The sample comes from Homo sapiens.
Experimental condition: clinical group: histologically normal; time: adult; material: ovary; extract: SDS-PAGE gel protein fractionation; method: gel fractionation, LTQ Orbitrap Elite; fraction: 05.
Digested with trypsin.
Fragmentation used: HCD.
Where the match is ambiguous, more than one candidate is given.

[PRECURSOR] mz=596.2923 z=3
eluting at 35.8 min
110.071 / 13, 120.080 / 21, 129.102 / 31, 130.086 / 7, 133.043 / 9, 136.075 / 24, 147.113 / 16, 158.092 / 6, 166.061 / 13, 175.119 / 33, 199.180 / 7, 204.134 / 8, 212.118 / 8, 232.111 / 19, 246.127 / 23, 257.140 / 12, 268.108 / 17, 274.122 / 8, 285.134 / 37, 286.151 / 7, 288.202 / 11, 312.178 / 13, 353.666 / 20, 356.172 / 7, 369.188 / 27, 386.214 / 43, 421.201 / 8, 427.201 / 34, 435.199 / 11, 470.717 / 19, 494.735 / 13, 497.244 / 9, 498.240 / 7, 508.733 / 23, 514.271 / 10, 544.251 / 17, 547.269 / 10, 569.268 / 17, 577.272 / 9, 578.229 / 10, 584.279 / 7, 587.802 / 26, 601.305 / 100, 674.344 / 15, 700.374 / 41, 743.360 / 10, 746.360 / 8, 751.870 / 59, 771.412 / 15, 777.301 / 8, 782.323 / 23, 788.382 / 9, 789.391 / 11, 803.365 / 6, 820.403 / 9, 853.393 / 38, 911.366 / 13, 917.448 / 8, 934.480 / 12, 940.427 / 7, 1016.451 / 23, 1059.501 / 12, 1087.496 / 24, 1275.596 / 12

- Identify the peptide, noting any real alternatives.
  FHARPEDYAVSQPNR
Confidence: 0.99

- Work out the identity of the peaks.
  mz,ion
175.119,y1
386.214,y3
514.271,y4
601.305,y5
700.374,y6
771.412,y7
934.480,y8
1275.596,y11
751.870,y13++
820.403,y14++
547.269,y14+++
285.134,b2
356.172,b3
853.393,b7
427.201,b7++
1016.451,b8
508.733,b8++
1087.496,b9
544.251,b9++
158.092,y1-NH3
369.188,y3-NH3
497.244,y4-NH3
584.279,y5-NH3
917.448,y8-NH3
743.360,y13-NH3++
257.140,a2
1059.501,a9
110.071,imm(H)
120.080,imm(F)
136.075,imm(Y)